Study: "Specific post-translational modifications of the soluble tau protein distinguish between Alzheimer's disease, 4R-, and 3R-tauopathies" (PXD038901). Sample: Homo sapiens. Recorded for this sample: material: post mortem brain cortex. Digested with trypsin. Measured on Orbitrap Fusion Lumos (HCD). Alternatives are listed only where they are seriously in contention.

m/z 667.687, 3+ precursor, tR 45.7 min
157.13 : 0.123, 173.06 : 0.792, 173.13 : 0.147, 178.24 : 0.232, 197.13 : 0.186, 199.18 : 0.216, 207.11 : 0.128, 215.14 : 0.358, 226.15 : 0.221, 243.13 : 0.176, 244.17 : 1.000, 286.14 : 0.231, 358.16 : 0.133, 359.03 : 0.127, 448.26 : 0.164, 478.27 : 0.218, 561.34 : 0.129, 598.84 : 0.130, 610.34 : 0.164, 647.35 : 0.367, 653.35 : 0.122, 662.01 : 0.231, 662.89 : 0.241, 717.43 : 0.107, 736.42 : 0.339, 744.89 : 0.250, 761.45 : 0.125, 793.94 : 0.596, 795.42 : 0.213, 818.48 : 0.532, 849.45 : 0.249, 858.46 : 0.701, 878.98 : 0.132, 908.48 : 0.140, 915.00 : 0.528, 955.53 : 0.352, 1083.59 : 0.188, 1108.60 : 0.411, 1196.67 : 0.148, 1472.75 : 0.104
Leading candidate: (carb)-ELEDFKLQHGSILGFPK (90%)
Elemental formula: C92H141N23O27
Calculated mass: 2000.0367 Da
Bond coverage: 13 of 16
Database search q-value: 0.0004
Measured neutral mass: 2000.039 Da
Annotated peaks:
244.17,y_2
173.06,b_1
858.46,y_15^2
793.94,y_14^2
818.48,y_8
915.00,y_16^2
215.14,int LE-CO
955.53,y_9
736.42,y_13^2
849.45,y_15-H2O^2
662.89,y_12^2
286.14,b_2
662.01,prec-NH3^3
226.15,y_2-H2O
478.27,y_9^2
1083.59,y_10
243.13,int LE
448.26,y_4
610.34,y_16^3
1196.67,y_11
358.16,int LED
598.84,y_11^2
561.34,y_5
761.45,y_7